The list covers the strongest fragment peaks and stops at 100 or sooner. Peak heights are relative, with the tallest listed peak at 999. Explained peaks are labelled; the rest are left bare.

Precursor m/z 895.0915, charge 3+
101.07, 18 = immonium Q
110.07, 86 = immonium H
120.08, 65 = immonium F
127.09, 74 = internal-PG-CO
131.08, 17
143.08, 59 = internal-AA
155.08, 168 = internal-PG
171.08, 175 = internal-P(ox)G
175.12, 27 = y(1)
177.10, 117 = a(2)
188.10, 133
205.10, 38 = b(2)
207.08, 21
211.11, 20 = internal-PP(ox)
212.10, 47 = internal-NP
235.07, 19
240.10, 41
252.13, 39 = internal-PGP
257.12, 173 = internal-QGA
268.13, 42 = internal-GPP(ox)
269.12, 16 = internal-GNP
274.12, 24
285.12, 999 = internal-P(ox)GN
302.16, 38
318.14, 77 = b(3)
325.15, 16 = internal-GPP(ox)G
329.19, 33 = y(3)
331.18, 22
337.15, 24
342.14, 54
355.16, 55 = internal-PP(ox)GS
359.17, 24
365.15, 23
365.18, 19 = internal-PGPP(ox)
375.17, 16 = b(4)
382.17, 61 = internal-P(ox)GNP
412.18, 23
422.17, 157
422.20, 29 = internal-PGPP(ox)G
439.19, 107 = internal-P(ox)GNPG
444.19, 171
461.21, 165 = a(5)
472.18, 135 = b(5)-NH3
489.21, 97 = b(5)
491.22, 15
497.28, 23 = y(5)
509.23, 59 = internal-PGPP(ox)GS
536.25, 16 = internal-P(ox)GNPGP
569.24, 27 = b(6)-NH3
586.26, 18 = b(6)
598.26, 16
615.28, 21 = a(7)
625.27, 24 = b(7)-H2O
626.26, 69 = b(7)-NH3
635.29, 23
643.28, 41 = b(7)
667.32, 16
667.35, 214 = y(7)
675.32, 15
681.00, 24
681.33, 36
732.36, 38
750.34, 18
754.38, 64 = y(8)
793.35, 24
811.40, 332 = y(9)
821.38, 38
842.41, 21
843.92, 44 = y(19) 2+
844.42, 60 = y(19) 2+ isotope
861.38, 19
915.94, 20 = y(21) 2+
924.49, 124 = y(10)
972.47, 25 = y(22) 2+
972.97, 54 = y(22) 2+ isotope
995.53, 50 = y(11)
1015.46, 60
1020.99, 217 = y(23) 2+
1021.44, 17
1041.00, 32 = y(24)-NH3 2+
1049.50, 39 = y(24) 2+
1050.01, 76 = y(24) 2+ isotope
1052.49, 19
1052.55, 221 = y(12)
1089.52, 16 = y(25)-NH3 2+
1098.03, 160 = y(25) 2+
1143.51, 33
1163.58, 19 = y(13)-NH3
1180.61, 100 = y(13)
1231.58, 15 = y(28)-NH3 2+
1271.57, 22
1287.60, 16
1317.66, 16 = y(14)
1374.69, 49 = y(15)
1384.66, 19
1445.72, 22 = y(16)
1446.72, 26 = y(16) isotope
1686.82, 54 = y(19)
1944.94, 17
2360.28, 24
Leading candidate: GFP(ox)GNPGPP(ox)GSP(ox)GAAGHQGAIGSP(ox)GPAGPR
Estimated confidence: leaning

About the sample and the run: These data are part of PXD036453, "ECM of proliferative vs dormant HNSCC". Species in the dataset: Homo sapiens and Mus musculus. The study characterizes the extracellular matrix composition of proliferative versus dormant head and neck squamous cell carcinoma (HEp3) xenografts to identify ECM niche components that instruct tumor cell dormancy. Tumors were decellularized to enrich insoluble ECM proteins, which were analysed by label-free proteomics. The sample: strain: HEp3; material: tumor xenograft; health: head and neck squamous cell carcinoma; tumor state: proliferative; extract: decellularized ECM-enriched insoluble fraction. Proteolysis was carried out with trypsin. Analysis was carried out on LTQ Orbitrap Velos.